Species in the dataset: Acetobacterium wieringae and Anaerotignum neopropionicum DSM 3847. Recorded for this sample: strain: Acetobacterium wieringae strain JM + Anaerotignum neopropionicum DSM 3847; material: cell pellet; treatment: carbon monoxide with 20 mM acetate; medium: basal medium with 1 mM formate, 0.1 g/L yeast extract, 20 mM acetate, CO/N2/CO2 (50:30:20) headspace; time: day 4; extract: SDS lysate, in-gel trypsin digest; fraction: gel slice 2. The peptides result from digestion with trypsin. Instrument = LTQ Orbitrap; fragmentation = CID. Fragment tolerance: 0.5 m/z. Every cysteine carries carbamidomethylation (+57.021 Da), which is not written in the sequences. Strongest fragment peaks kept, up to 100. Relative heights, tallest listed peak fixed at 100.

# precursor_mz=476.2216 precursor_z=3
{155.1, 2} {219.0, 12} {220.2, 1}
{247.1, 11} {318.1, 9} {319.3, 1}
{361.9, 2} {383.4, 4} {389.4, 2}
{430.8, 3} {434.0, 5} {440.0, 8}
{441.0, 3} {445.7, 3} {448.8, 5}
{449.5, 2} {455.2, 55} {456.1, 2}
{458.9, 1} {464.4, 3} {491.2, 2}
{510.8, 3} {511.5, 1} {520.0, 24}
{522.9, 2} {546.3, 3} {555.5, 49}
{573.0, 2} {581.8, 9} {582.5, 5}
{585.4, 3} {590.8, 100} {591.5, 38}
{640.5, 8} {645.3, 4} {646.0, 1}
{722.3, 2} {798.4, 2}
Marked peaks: y3 at 383.4; y5 at 585.4; y9++ at 491.2; y10++ at 520.0; y11++ at 555.5; y12++ at 590.8; y13++ at 640.5; b2 at 247.1; b3 at 318.1; b4 at 389.4; b12++ at 591.5; y10-H2O++ at 510.8; y11-H2O++ at 546.3; y12-H2O++ at 581.8; a2 at 219.0
Match: M(+15.99)VAAGTSAHSDHAR
Confidence: very high, 99%
Molecular formula: C56H91N21O21S
Precursor mass error: +0.7 ppm
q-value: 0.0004
Protein: Carbon monoxide dehydrogenase (cooS, A0A5D0WUD3)
Location: 85-98